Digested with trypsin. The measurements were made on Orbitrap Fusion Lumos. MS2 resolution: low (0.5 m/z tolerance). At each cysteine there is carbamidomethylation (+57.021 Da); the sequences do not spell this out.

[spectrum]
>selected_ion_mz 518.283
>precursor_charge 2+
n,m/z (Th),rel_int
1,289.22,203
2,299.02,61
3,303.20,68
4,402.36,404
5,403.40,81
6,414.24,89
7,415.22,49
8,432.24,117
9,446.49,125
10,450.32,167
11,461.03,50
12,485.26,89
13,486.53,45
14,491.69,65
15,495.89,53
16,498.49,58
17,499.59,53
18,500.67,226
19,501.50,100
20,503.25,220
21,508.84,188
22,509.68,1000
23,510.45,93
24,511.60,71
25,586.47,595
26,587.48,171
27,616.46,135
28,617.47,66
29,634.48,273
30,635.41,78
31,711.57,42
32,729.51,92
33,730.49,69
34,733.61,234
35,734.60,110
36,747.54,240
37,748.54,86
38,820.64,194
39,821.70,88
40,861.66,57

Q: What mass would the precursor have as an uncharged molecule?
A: M = (m/z − 1.00728) × 2 = 1034.551 Da.

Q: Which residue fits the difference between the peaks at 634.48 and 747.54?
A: Between the peaks lies a gap of 113.06, matching leucine or isoleucine (L/I), for which the residue mass is 113.08.

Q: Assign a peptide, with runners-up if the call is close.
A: GSASFALINR
P(correct): 99%
Alternative assignments: none in contention

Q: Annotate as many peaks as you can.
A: [(289.22, "y2+"), (303.20, "b4+"), (402.36, "y3+"), (403.40, "y3+ iso1"), (432.24, "b5-H2O+"), (446.49, "y8++"), (450.32, "b5+"), (498.49, "y4-NH3+"), (503.25, "b6-H2O+"), (509.68, "prec-H2O++"), (586.47, "y5+"), (587.48, "y5+ iso1"), (616.46, "b7-H2O+"), (617.47, "b7-H2O+ iso1"), (634.48, "b7+"), (635.41, "b7+ iso1"), (729.51, "b8-H2O+"), (733.61, "y6+"), (734.60, "y6+ iso1"), (747.54, "b8+"), (748.54, "b8+ iso1"), (820.64, "y7+"), (821.70, "y7+ iso1"), (861.66, "b9+")]